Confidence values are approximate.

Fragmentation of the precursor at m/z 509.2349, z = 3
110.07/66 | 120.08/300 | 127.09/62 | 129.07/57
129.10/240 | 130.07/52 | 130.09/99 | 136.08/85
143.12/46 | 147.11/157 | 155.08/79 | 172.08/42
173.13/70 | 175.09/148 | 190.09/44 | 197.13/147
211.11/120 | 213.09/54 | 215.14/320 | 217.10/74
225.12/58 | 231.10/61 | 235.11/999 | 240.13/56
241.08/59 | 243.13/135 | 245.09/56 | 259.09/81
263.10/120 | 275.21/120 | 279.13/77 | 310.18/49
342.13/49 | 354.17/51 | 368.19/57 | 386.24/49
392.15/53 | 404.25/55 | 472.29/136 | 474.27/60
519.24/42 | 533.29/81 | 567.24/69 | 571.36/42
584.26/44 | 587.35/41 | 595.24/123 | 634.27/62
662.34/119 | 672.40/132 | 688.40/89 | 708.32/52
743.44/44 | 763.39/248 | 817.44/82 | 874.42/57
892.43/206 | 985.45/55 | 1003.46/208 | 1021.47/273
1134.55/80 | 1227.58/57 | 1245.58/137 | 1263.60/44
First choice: DFELEETEEEKK (confident, 99%)
Mods: none
Monoisotopic mass: 1524.6831 Da
Precursor error: -0.2 ppm
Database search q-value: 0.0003
Precursor neutral mass: 1524.683 Da
Residues the ladder does not order: D1-F2
Peak identities: immonium F at 120.08, y1-H2O at 129.10, y1-NH3 at 130.09, y1 at 147.11, ET-H2O internal at 213.09, EL-CO internal at 215.14, EL-H2O internal at 225.12, ET internal at 231.10, a2 at 235.11, EE-H2O internal at 241.08, EL internal at 243.13, b2-H2O at 245.09, EE internal at 259.09, b2 at 263.10, y2 at 275.21, y3-H2O at 386.24, b3 at 392.15, y3 at 404.25, y4 at 533.29, b5 at 634.27, y5 at 662.34, y6 at 763.39, y7-H2O at 874.42, y7 at 892.43, y8-H2O at 1003.46, y8 at 1021.47, y9 at 1134.55, y10-H2O at 1245.58, y10 at 1263.60

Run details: The origin of the sample is Sordaria macrospora. Conditions of this sample: material: mycelium; medium: biomalt maize medium (BMM), liquid; time: 3 days growth; extract: anti-TagRFP-T pulldown, in-gel tryptic digest. Cleaved with trypsin. Run on Q Exactive HF. Processing: isotope clusters collapsed and converted to charge 1; other peaks left as measured.